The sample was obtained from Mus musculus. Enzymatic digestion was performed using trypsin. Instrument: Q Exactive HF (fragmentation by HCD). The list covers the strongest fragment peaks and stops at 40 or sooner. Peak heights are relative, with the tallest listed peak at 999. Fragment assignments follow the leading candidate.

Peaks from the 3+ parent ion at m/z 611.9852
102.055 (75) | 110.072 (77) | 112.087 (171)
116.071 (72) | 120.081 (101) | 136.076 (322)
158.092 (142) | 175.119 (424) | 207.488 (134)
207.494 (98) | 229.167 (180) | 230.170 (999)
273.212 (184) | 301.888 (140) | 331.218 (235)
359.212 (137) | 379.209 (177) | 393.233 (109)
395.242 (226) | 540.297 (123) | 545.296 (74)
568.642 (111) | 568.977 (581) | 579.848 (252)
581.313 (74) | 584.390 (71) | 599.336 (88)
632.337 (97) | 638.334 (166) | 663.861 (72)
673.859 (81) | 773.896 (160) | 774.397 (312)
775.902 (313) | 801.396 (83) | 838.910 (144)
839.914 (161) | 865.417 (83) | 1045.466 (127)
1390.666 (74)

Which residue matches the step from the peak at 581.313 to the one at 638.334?
The peaks are 57.021 apart, matching glycine (G) with residue mass 57.021.

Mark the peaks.
175.119	y1 +R
395.242	y4^2 +K[+229.1629]QE
393.233	b1 +[+229.1629]-Y
581.313	b3 +TS
638.334	b4 +G
801.396	b5 +Y
1045.466	b7 +ED
158.092	y1-17
102.055	imm. E
112.087	imm. R-17
136.076	imm. Y
230.170	intact tag

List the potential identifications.
1. [+229.1629]-YTSGYEDK[+229.1629]QER: 99%

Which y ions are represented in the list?
y1 and y4.

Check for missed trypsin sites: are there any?
No cut occurred after K8, so the count is 1.

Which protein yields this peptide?
Actin-binding LIM protein 1 (Ablim1, Q8K4G5), residues 454 to 464.